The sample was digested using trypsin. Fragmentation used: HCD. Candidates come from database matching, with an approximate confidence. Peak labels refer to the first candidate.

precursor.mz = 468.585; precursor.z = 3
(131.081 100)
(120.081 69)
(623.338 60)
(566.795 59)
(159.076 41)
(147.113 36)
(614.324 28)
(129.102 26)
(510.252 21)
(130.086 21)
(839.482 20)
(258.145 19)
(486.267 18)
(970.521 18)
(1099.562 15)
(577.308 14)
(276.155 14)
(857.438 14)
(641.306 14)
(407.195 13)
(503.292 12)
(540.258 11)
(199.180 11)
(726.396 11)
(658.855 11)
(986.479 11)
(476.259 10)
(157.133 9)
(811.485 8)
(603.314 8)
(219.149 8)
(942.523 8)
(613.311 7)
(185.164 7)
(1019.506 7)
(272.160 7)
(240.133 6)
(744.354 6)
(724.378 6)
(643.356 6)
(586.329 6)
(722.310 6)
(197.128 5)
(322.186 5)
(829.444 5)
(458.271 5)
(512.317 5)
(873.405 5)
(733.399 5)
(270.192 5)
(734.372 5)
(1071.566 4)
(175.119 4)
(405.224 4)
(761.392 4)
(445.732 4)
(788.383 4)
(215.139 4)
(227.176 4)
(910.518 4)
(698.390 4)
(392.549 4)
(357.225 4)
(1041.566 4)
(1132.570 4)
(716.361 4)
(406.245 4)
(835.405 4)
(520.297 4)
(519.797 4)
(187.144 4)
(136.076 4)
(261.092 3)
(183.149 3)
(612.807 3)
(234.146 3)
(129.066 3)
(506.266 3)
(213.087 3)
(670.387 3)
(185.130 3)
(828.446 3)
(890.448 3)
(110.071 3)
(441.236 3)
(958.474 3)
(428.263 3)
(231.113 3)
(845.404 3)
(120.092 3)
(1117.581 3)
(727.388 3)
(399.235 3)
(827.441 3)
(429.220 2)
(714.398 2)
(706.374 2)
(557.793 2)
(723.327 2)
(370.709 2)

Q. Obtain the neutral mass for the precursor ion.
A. 1402.733 Da. Working: subtract the proton mass 1.00728 from the m/z, then multiply by 3.

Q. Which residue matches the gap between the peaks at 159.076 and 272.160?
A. Between the peaks lies a gap of 113.084, matching leucine or isoleucine (L/I), for which the residue mass is 113.084.

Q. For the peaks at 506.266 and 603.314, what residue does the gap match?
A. The gap is 97.048, which matches proline (P), residue mass 97.053.

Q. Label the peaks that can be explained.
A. y1-H2O+ = 129.102; y1-NH3+ = 130.086; a2+ = 131.081; y1+ = 147.113; int. AL-CO = 157.133; b2+ = 159.076; int. AL = 185.130; int. PV = 197.128; int. LL-CO = 199.180; int. LL = 227.176; int. VM = 231.113; y2-H2O+ = 258.145; int. ME = 261.092; b3+ = 272.160; y2+ = 276.155; int. LER = 399.235; y3+ = 407.195; y7++ = 445.732; y4+ = 506.266; y8++ = 510.252; int. LLER = 512.317; y9-H2O++ = 557.793; y9++ = 566.795; y5+ = 603.314; y10++ = 623.338; y11++ = 658.855; b6+ = 670.387; y8+ = 1019.506

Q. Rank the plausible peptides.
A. SALLERMPVMEK
Confidence in the match: 99%
Looks chimeric with: RISEQFTAM[Oxidation]FR [z=3] - y1+ = 175.119; b2+ = 270.192; y2+ = 322.186; b3+ = 357.225; b4+ = 486.267; y4+ = 540.258; b5+ = 614.324; y5+ = 641.306; b6+ = 761.392